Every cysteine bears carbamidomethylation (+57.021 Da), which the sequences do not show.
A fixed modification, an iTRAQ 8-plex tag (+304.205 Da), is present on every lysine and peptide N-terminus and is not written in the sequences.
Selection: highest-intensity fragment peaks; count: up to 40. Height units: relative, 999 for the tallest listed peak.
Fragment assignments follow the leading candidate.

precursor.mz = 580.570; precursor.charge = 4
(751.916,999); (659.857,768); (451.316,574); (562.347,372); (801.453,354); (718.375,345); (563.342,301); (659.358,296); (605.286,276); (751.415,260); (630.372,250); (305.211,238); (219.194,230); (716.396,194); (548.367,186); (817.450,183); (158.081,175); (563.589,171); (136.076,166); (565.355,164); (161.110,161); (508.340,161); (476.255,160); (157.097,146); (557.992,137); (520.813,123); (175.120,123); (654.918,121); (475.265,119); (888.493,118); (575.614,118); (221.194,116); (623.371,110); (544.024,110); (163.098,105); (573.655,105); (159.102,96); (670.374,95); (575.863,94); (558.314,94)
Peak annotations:
175.120 y1 +R
476.255 y4 +TQ[Deamidated]A
605.286 y5 +E
718.375 y6 +I
817.450 y7 +V
888.493 y8 +A
520.813 b4++
659.857 b6++ +YD
716.396 b7++ +I
751.916 b8++ +A
801.453 b9++ +V
136.076 imm(Y)
305.211 cleaved tag
Proposed sequence: SKSEYDIAVIETQ[Deamidated]AR
Est. probability: 90%
Modified residues: deamidation on Q13 | Formula: C87[13C]14H167N25[15N]2O34 | Matched intensity: 45% | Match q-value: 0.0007 | Source protein: ATP-dependent RNA helicase (PHATRDRAFT_43245, B7FR43) | Protein positions: 504-518 | Order not shown by the fragments: S1-E4, Y5-D6, T12-A14

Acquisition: Sample from Phaeodactylum tricornutum. Conditions of this sample: material: cells. The proteins had been digested by trypsin. What were the spectra measured on? LTQ Orbitrap Velos.